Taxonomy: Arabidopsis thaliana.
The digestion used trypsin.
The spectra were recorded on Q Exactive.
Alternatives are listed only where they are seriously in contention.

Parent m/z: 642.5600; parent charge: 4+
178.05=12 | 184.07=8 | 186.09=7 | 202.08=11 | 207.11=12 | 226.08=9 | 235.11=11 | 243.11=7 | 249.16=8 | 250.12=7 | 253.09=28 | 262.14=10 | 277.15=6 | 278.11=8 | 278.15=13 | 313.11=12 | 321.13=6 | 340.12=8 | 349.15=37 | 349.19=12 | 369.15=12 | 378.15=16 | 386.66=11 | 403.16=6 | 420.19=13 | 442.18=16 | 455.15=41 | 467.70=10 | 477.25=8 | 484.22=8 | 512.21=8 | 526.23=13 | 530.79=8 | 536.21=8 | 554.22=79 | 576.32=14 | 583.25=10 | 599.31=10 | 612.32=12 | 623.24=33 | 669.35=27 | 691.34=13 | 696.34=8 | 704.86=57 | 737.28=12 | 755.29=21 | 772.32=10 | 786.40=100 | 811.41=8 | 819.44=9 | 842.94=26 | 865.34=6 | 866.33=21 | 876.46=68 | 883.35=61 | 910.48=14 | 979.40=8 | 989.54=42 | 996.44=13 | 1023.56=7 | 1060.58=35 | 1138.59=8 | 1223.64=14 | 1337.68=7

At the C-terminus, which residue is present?
Residue: lysine (K).

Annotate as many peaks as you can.
278.15 (y2 +MK), 349.19 (y3 +A), 477.25 (y4 +Q), 576.32 (y5 +V), 691.34 (y6 +D), 819.44 (y7 +K), 876.46 (y8 +G), 989.54 (y9 +I), 1060.58 (y10 +A), 530.79 (y10++), 1223.64 (y11 +Y), 612.32 (y11++), 1337.68 (y12 +N), 669.35 (y12++), 704.86 (y13++ +A), 786.40 (y14++ +Y), 842.94 (y15++ +L), 253.09 (b2 +DH), 340.12 (b3 +S), 455.15 (b4 +D), 554.22 (b5 +V), 321.13 (b6++ +S), 755.29 (b7 +N), 378.15 (b7++), 883.35 (b8 +Q), 442.18 (b8++), 996.44 (b9 +L), 536.21 (b5-H2O), 623.24 (b6-H2O), 737.28 (b7-H2O), 369.15 (b7-H2O++), 865.34 (b8-H2O), 866.33 (b8-NH3), 979.40 (b9-NH3), 526.23 (a5), 184.07 (internal SN-H2O), 186.09 (internal AN), 202.08 (internal SN), 207.11 (internal YA-CO), 235.11 (internal YA), 243.11 (internal NQ), 249.16 (internal LY-CO), 250.12 (internal NY-CO), 277.15 (internal LY), 278.11 (internal NY), 349.15 (internal YAN), 420.19 (internal ANYA), 512.21 (internal YANY)

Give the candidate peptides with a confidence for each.
DHSDVSNQLYANYAIGKDVQAMK (confidence 99%)

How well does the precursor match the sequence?
The m/z should be 642.5603 in theory, so the error is -0.5 ppm.

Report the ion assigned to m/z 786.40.
Ion: y14++. m/z: 786.40. Corresponds to the last 14 residues (YANYAIGKDVQAMK), charge 2+.

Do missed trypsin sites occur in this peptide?
Yes: after K17 (1 in all).